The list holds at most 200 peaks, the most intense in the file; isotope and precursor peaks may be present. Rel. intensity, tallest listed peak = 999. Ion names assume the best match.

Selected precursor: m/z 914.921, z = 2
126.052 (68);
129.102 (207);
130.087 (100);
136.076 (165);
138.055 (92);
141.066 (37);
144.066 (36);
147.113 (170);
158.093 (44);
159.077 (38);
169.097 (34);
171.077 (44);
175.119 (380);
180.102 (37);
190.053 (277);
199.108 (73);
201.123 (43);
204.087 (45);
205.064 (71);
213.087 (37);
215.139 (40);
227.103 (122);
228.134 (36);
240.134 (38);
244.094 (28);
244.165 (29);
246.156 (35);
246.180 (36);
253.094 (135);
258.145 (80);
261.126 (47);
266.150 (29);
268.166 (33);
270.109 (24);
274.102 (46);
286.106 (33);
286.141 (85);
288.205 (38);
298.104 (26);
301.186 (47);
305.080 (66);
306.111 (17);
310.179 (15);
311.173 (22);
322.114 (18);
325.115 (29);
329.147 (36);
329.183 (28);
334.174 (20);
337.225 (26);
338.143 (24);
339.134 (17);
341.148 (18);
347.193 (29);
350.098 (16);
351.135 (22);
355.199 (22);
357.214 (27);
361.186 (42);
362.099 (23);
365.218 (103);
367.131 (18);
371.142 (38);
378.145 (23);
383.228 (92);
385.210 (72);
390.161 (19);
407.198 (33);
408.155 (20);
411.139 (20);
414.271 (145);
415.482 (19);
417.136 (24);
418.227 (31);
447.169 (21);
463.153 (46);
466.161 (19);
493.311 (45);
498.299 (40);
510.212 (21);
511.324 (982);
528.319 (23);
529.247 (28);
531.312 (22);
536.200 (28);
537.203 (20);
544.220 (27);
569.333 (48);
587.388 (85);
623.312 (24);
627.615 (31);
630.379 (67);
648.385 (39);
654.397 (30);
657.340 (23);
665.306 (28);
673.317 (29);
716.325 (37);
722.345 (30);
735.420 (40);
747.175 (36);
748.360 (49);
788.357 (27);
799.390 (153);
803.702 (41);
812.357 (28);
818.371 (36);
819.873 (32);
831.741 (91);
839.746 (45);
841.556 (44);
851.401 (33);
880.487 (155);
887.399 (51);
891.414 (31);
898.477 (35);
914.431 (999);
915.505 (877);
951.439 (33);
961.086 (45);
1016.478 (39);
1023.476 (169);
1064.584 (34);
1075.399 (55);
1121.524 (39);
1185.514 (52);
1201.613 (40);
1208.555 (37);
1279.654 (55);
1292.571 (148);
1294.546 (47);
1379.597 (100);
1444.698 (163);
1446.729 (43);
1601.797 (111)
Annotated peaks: y5 511.324 | b1 190.053 | y1-H2O 129.102 | y1 147.113 | y4 414.271 | internal-PPAV 365.218 | y1-NH3 130.087 | b2 305.080 | y12 1279.654 | internal-DGT 274.102 | b4 463.153 | y7 735.420 | y6 648.385 | y2 246.180 | internal-PAV 268.166 | internal-PPA 266.150 | internal-TNI 329.183 | b3-CH4SO 298.104 | b3 362.099 | internal-TNI-H2O 311.173
Putative peptide: [Acetyl]-M[Oxidation]DGTSDTTNISHPPAVK (prob. 0.99)
Mods: acetylation on the N-terminus and oxidation on M1
Elemental formula: C75H121N21O30S
Monoisotopic mass: 1827.8309 Da
Bond coverage: 11 of 16
Taxon: Schistosoma mansoni
Precursor neutral mass: 1827.827 Da
Residues whose order the peaks leave open: D6-I10, P14-A15

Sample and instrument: The sample is from Schistosoma mansoni. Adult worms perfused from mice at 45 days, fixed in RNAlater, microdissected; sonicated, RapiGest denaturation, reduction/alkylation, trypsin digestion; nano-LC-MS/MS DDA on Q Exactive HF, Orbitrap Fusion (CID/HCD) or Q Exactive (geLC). Peptides were produced with trypsin as the protease.